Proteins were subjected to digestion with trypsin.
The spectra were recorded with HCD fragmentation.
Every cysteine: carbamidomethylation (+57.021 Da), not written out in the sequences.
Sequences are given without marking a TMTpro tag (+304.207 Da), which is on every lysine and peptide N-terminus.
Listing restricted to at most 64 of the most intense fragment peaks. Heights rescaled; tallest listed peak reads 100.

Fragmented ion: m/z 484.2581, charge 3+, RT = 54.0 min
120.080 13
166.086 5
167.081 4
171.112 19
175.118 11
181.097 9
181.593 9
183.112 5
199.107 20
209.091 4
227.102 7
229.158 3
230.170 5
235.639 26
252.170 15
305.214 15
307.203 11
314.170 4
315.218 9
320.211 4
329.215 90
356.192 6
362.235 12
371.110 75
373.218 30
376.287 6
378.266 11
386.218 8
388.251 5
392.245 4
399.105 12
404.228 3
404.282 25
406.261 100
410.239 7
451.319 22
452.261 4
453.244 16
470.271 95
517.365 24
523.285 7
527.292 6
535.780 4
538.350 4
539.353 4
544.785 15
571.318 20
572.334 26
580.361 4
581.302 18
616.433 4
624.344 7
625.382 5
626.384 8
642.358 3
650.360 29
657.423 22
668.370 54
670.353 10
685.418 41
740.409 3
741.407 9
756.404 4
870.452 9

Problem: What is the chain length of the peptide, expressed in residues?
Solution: 10 residues long.

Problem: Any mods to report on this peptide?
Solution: Yes. To be listed: phosphorylation on S3.

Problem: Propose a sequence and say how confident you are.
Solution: TPS[Phospho]LPTPPTR
How sure: 0.99
Could also be: n/a

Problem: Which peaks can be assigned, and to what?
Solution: internal PT-CO at 171.112, y1 at 175.118, internal PT-H2O at 181.097, internal PT at 199.107, y4++ at 235.639, whole tag at 305.214, y3-NH3 at 356.192, y3 at 373.218, a1 at 378.266, b1 at 406.261, y4-H2O at 452.261, y4-NH3 at 453.244, y4 at 470.271, y5 at 571.318, b3-H3PO4 at 572.334, y6-H2O at 650.360, y6 at 668.370, b4-H3PO4 at 685.418

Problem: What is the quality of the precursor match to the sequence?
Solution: The calculated m/z is 484.2591, so the error is -2.0 ppm.

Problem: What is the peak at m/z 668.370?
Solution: m/z 668.370 corresponds to y6, i.e. the last 6 residues (PTPPTR), charge 1+.

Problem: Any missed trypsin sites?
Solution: None.

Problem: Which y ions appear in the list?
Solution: y1, y3, y4, y5 and y6.